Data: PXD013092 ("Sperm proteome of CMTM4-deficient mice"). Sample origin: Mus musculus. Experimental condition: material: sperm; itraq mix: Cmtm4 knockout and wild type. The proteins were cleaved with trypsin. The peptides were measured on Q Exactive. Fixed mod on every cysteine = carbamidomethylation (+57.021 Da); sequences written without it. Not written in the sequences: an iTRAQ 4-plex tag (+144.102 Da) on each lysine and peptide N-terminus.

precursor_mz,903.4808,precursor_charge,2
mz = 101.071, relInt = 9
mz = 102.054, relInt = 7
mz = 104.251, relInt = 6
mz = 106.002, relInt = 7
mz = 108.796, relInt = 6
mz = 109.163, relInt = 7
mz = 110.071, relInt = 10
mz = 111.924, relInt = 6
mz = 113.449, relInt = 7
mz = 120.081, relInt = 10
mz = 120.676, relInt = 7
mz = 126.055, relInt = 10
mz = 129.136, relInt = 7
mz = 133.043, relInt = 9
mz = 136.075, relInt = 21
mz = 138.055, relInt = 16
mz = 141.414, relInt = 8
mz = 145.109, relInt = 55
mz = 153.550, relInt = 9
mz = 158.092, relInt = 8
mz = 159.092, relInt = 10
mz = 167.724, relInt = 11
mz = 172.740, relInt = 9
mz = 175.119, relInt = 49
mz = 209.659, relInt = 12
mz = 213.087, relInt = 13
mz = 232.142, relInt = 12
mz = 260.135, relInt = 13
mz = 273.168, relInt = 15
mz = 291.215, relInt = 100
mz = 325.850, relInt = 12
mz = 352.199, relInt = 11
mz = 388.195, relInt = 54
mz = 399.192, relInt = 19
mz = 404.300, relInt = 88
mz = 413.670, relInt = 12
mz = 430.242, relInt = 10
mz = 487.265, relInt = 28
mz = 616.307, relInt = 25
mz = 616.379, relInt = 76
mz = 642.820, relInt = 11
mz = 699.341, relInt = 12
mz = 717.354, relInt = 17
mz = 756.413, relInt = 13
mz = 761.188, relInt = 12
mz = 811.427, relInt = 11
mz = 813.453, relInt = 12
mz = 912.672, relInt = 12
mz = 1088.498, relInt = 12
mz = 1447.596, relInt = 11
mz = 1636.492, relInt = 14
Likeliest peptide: QDVETCLSIPDIK [high, 99%]
Mods: only the fixed ones; Chemical formula: C72[13C]6H132N18[15N]2O26S; Monoisotopic mass: 1804.9484 Da; Precursor error: -0.8 ppm; Explained intensity: 54%; Bond coverage: 8 of 12; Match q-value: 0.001; Protein match: ADP-ribosylation factor-related protein 1 (Arfrp1, Q8BXL7); Position in protein: 136-148; Protein's organism: Mus musculus; Residues the ladder does not order: C6-I9, P10-D11
Peak identities: imm(Q) (101.071), imm(E) (102.054), imm(C(cam)) (133.043), tag ion (145.109), int. PD (213.087), b1 (273.168), y1 (291.215), b2 (388.195), y2 (404.300), b3 (487.265), b4 (616.307), y4 (616.379), b5-H2O (699.341), b5 (717.354)